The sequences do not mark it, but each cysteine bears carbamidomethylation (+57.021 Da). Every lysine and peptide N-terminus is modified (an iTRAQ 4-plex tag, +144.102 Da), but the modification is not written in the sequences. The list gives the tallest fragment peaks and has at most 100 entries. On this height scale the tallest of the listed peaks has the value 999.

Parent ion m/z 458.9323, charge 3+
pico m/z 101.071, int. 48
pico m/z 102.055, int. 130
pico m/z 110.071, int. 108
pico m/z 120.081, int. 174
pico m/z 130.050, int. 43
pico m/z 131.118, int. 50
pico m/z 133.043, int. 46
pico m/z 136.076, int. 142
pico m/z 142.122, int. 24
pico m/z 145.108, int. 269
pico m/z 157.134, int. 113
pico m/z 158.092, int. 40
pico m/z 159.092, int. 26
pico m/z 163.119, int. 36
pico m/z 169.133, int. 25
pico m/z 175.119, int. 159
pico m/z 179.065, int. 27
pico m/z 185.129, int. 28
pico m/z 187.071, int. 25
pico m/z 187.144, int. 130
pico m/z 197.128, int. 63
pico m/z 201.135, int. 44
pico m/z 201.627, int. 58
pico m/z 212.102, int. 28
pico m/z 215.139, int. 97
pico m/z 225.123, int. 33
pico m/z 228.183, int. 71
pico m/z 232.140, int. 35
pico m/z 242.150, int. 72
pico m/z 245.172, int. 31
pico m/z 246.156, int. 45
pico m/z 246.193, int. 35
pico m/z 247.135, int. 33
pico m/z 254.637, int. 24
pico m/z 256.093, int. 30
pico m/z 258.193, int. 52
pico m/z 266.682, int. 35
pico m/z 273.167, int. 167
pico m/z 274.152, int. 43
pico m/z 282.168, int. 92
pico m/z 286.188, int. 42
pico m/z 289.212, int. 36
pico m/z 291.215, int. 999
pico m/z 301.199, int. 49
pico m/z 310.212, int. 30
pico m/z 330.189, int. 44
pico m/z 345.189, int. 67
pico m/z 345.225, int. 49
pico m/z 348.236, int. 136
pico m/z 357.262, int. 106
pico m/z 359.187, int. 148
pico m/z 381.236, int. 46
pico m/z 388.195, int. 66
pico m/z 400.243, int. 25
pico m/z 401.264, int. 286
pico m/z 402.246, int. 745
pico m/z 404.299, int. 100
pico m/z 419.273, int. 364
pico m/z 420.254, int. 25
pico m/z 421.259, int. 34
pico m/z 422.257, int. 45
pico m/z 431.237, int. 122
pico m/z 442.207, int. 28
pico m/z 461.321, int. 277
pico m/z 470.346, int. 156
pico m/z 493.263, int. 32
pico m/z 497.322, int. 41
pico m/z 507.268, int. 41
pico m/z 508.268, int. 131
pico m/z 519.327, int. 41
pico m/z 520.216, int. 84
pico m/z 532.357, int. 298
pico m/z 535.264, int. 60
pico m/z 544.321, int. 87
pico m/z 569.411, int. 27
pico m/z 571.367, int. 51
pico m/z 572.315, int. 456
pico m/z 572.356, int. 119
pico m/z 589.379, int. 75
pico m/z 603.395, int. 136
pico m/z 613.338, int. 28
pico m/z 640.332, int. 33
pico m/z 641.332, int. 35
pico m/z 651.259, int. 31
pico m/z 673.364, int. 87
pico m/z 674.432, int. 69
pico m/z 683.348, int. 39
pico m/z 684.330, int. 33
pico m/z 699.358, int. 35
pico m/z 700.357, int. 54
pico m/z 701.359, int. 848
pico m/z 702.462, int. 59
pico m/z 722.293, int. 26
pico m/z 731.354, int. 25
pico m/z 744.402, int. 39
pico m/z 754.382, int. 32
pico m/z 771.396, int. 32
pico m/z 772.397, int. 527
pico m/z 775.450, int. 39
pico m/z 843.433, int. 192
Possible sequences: {"QGELEAALQK": "confident"}
PTMs: only the fixed ones; Chemical formula: C54[13C]6H103N15[15N]2O19; Calculated monoisotopic mass: 1373.7758 Da; Precursor error: -0.5 ppm; Observed mass: 1373.775 Da; Order not shown by the fragments: E3-L4
Peaks accounted for: y(1) = 291.215; b(5) = 701.359; b(6) = 772.397; b(4) = 572.315; y(2) = 419.273; y(3) = 532.357; y(2)-18 = 401.264; intact tag = 145.108; b(7) = 843.433; b(1) = 273.167; y(4) = 603.395; Imm-E = 102.055; a(3) = 431.237; int. AL-28 = 157.134; a(4) = 544.321; a(5) = 673.364; int. LQ = 242.150; y(5) = 674.432; y(2)-17(2+) = 201.627; Imm-Q = 101.071; b(2) = 330.189; b(5)-18 = 683.348; a(6) = 744.402; y(3)(2+) = 266.682; b(5)-17 = 684.330; b(6)-18 = 754.382; a(1) = 245.172; b(3)-17 = 442.207; int. AL = 185.129; int. GE = 187.071

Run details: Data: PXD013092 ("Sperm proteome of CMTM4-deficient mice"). The analysed material came from Mus musculus. Conditions of this sample: material: sperm; itraq mix: Cmtm4 knockout and wild type. The digesting enzyme was trypsin. The mass spectrometer used for acquisition was Q Exactive.